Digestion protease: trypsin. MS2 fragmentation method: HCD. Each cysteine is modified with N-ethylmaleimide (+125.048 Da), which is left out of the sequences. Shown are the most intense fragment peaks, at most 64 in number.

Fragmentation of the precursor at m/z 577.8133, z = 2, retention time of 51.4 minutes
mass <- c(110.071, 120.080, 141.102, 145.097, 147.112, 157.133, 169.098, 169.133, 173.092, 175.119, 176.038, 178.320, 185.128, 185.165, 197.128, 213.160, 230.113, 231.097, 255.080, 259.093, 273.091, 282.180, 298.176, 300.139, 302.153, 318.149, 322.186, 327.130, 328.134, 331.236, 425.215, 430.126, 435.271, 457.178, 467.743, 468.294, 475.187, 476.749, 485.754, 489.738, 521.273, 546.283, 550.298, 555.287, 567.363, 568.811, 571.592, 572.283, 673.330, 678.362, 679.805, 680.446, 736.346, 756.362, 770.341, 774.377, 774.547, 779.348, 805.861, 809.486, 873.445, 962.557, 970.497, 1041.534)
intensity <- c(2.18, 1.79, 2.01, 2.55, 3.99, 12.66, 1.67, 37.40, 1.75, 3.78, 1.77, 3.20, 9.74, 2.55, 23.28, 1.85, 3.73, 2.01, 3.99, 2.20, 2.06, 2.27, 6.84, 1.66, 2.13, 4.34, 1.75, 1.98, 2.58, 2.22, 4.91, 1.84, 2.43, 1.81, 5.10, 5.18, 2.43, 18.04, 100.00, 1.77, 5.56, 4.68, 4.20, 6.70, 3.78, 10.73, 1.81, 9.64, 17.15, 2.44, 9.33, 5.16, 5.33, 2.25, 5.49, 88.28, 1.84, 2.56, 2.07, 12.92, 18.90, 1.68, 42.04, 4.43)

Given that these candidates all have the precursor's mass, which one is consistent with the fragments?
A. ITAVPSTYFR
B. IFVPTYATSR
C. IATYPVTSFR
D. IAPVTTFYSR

Choice D (IAPVTTFYSR). Matched b and y ion counts: 5 for A, 3 for B, 8 for C and 12 for D.

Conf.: very strong, 99%
Fragment annotation:
120.080 → immonium F
141.102 → int. AP-CO
157.133 → a2
169.098 → int. AP
169.133 → int. PV-CO
175.119 → y1
185.128 → b2
197.128 → int. PV
282.180 → b3
298.176 → int. PVT
425.215 → y3
476.749 → y8-H2O++
485.754 → y8++
521.273 → y9++
568.811 → precursor-H2O++
572.283 → y4
673.330 → y5
756.362 → y6-H2O
774.377 → y6
873.445 → y7
970.497 → y8
1041.534 → y9